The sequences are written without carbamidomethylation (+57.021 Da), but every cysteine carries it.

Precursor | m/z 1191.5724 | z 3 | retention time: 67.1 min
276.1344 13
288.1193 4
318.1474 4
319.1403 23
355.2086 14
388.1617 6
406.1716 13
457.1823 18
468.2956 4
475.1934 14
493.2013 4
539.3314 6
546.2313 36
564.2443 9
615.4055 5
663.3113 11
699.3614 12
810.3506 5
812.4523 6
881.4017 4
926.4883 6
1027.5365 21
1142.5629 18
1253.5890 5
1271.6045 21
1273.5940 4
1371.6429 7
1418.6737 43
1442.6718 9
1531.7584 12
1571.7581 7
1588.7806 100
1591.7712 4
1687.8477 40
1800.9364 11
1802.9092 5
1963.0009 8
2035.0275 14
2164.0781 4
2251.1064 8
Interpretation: [Carbamyl]-FQSSAVM[Oxidation]ALQEASEAYLVGLFEDTNLCAIHAK
Estimated confidence: 90%
Chemical formula: C156H242N40O52S2
Monoisotopic mass: 3571.6963 Da
Precursor error: -0.3 ppm
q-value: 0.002
Assignments:
mz,ion
355.2086,y3
468.2956,y4
539.3314,y5
699.3614,y6
812.4523,y7
926.4883,y8
1027.5365,y9
1142.5629,y10
1271.6045,y11
1418.6737,y12
1531.7584,y13
1588.7806,y14
1687.8477,y15
1800.9364,y16
2035.0275,y18
2164.0781,y19
2251.1064,y20
319.1403,b2
406.1716,b3
493.2013,b4
564.2443,b5
663.3113,b6
810.3506,b7
1253.5890,y11-H2O
1571.7581,y14-NH3
388.1617,b3-H2O
475.1934,b4-H2O
546.2313,b5-H2O
288.1193,EAS internal
318.1474,AVM[Oxidation] internal

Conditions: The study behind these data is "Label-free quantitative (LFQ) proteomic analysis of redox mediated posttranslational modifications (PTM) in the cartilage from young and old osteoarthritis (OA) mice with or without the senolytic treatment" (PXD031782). Sample origin: Mus musculus. The study asks whether intra-articular senolytic treatment (UBX0101, a p53/MDM2 interaction inhibitor) changes oxidative post-translational modifications (advanced glycation and lipoxidation end products) and protein abundance in knee joint cartilage of young and aged mice with surgically induced osteoarthritis. Young (10 week) and aged (19 month) male mice received anterior cruciate ligament transection and then vehicle or UBX0101 injections, and cartilage proteins were analysed by label-free proteomics. The sample: strain: C57BL/6; material: knee joint cartilage; health: osteoarthritis (anterior cruciate ligament transection). The protein sample was treated with trypsin for digestion. The peptides were measured on Q Exactive HF.